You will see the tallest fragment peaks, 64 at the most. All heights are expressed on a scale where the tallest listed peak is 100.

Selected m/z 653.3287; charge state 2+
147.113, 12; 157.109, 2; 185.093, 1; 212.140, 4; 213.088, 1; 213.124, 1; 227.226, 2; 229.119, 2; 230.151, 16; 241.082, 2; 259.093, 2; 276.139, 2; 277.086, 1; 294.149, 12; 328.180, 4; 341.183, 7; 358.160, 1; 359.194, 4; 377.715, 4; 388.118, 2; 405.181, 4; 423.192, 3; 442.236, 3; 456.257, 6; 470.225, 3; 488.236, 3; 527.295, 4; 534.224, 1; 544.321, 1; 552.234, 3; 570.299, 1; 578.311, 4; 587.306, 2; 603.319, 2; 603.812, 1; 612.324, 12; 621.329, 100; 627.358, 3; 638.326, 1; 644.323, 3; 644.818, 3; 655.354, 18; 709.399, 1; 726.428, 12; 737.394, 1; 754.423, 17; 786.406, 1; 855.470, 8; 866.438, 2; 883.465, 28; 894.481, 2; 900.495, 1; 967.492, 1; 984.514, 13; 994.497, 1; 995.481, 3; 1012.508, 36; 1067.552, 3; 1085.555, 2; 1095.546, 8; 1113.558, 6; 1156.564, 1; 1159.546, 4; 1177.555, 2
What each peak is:
147.113: y1 +K
294.149: y2 +M(ox)
423.192: y3 +E
552.234: y4 +E
456.257: b4
527.295: b5 +A
655.354: b6 +Q
328.180: b6(2+)
754.423: b7 +V
377.715: b7(2+)
883.465: b8 +E
442.236: b8(2+)
1012.508: b9 +E
1159.546: b10 +M(ox)
230.151: y2-CH4SO
276.139: y2-H2O
359.194: y3-CH4SO
405.181: y3-H2O
488.236: y4-CH4SO
534.224: y4-H2O
587.306: y5-CH4SO
786.406: y7-CH4SO
1085.555: y10-CH4SO
638.326: b6-NH3
737.394: b7-NH3
866.438: b8-NH3
994.497: b9-H2O
995.481: b9-NH3
1095.546: b10-CH4SO
627.358: a6
726.428: a7
855.470: a8
984.514: a9
621.329: parent-CH4SO(2+)
644.323: parent-H2O(2+)
644.818: parent-NH3(2+)
229.119: internal VE
241.082: internal EE-H2O
259.093: internal EE
277.086: internal EM(ox)
358.160: internal VEE
What it could be:
* RGLEAQVEEM(ox)K [99%]
Mods: oxidation on M10 | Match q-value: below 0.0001 | Precursor neutral mass: 1304.643 Da | Residues whose order the peaks leave open: R1-E4

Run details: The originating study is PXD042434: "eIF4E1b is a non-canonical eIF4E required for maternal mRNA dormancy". The analysed material came from Danio rerio. Anti-GFP agarose immunoprecipitation from oocyte or embryo lysates, on-bead tryptic digestion; nanoLC (PepMap C18, 120 min gradient) on Orbitrap Exploris 480 or Orbitrap Eclipse with FAIMS, data-dependent acquisition. The proteins were cleaved with trypsin. For these spectra the fragmentation method was HCD.